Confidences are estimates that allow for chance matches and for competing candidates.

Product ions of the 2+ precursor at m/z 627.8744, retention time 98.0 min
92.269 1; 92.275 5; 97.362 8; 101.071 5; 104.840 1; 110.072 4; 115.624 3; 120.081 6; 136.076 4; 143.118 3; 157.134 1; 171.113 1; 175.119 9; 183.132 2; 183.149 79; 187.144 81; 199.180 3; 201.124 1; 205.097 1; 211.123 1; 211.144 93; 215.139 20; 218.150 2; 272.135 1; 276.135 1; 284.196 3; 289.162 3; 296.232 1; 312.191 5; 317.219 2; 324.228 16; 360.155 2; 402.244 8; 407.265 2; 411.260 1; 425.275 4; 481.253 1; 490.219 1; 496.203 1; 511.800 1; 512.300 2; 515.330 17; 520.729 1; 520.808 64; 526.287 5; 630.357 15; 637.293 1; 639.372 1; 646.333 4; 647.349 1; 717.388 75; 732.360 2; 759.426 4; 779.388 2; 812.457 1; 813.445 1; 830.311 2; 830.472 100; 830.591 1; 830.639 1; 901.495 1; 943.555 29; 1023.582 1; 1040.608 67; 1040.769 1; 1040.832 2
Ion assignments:
175.119  y1
289.162  y2
402.244  y3
515.330  y4
630.357  y5
717.388  y6
830.472  y7
943.555  y8
1040.608  y9
520.808  y9^2+
215.139  b2
312.191  b3
425.275  b4
272.135  y2-NH3
812.457  y7-H2O
813.445  y7-NH3
1023.582  y9-NH3
511.800  y9-H2O^2+
512.300  y9-NH3^2+
407.265  b4-H2O
187.144  a2
284.196  a3
183.149  internal-LP-CO
201.124  internal-IS
211.144  internal-LP
324.228  internal-LPL
411.260  internal-PLIS
526.287  internal-PLISD
639.372  internal-PLISDI
Plausible peptides:
1. TLPLISDILNR - 99%
Modifications: none
Chemical formula: C56H99N15O17
Monoisotopic mass: 1253.7343 Da
Mass error: -0.1 ppm
Backbone bonds with an ion: 9 of 10
Protein match: UspA domain protein (Pden_1849, A1B352)
Position in protein: 223-233
Species: Paracoccus denitrificans
Measured neutral mass: 1253.734 Da
Stretches of unproven order: T1-L2
Probable second peptide in the scan: LGLPDGPELSAAIDDVVAK (3+), giving b2 171.113, y2 218.150, y3 317.219, y7 759.426, b8 779.388, y9 901.495

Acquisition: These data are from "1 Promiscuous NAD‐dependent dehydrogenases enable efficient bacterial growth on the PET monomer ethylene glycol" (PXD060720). Source organism: Paracoccus denitrificans SD1. Experimental condition: material: cells. The protease here was trypsin. Fragment spectra were generated by HCD and measured on Orbitrap Exploris 480.